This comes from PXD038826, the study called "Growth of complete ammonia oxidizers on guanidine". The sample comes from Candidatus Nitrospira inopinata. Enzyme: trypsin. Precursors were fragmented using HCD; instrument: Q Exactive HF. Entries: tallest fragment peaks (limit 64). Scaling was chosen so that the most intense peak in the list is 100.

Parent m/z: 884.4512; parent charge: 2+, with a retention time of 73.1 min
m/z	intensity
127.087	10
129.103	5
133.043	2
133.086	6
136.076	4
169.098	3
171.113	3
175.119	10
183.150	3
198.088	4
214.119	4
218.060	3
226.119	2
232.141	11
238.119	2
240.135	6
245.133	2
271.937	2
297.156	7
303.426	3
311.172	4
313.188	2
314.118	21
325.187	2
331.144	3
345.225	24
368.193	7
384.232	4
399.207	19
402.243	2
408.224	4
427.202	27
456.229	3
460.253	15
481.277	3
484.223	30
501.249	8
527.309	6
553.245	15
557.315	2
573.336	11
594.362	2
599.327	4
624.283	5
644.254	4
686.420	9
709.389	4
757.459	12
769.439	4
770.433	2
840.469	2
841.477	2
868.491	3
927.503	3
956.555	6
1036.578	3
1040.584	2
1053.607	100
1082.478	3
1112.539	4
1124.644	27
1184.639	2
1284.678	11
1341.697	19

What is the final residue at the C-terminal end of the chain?
R, arginine.

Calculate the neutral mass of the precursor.
The neutral mass is 1766.888 Da, from (m/z − 1.00728) × 2.

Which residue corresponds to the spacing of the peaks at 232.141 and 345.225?
gap=113.084; residue=leucine or isoleucine (L/I); residue mass=113.084

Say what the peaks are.
m/z 175.119: y1
m/z 232.141: y2
m/z 345.225: y3
m/z 460.253: y4
m/z 573.336: y5
m/z 686.420: y6
m/z 757.459: y7
m/z 956.555: y9
m/z 1053.607: y10
m/z 527.309: y10(2+)
m/z 1124.644: y11
m/z 1284.678: y12
m/z 1341.697: y13
m/z 314.118: b3
m/z 427.202: b4
m/z 484.223: b5
m/z 644.254: b6
m/z 1082.478: b11
m/z 868.491: y8-NH3
m/z 1036.578: y10-NH3
m/z 399.207: a4
m/z 456.229: a5
m/z 169.098: internal-AP
m/z 171.113: internal-LG
m/z 218.060: internal-GC(+57.02)
m/z 240.135: internal-APA
m/z 245.133: internal-ML
m/z 297.156: internal-PAQ
m/z 313.188: internal-QAL
m/z 331.144: internal-LGC(+57.02)
m/z 368.193: internal-APAQ
m/z 481.277: internal-PAQAL
m/z 594.362: internal-PAQALL
m/z 133.043: imm C(cam)

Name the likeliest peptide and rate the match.
(-17.03)-QAMLGC(+57.02)APAQALLDLGR
Probability: 0.99